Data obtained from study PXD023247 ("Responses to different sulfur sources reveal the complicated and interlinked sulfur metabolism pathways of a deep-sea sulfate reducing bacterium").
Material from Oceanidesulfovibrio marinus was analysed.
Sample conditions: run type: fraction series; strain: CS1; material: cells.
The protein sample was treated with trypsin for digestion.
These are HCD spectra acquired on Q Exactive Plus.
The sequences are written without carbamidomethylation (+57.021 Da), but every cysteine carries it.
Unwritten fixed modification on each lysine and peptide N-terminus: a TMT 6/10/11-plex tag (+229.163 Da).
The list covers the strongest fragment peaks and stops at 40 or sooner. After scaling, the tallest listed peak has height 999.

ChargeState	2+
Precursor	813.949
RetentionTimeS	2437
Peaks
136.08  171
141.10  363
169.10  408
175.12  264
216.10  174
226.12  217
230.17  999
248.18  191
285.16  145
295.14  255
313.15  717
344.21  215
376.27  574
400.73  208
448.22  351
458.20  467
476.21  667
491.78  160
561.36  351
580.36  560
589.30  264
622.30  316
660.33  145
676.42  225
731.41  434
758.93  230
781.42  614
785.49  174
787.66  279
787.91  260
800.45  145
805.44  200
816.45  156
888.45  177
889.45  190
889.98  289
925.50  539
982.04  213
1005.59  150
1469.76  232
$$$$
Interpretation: NYDW[Dioxidation]LIGQK (0.85)
Monoisotopic mass: 1625.8819 Da
Share of listed intensity explained: 23%
Backbone bonds with an ion: 4 of 8
Protein: Rhodanese-like domain-containing protein (DQK91_14105, A0A6P1ZFZ2)
Position in protein: 79-87
Measured neutral mass: 1625.883 Da
Peak assignments:
immonium Y: 136.08
whole tag: 230.17
b1: 344.21
y1: 376.27
y3: 561.36
b3: 622.30
prec-NH3²⁺: 805.44
y6: 1005.59